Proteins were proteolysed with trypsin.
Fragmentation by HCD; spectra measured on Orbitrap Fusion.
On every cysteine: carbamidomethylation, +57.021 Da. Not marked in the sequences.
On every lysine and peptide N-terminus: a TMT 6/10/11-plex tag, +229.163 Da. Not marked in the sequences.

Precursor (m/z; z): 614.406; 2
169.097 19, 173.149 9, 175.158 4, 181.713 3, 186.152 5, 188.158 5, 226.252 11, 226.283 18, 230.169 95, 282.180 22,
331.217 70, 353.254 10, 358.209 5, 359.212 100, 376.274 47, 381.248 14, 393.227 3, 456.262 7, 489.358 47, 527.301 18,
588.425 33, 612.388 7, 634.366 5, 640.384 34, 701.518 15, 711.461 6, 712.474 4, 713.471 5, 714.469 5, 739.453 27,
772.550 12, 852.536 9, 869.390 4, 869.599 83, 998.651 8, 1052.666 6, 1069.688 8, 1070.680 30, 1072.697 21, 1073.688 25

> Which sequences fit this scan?
EPALVLK
P(correct): 99%

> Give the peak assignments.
{"169.10": "internal PA", "230.17": "cleaved tag", "282.18": "internal PAL", "331.22": "a_1+", "359.21": "b_1+", "376.27": "y_1+", "381.25": "internal PALV", "456.26": "b_2+", "489.36": "y_2+", "527.30": "b_3+", "588.43": "y_3+", "612.39": "a_4+", "640.38": "b_4+", "711.46": "a_5+", "739.45": "b_5+", "772.55": "y_5+", "852.54": "b_6+", "869.60": "y_6+"}

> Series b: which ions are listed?
b1, b2, b3, b4, b5 and b6.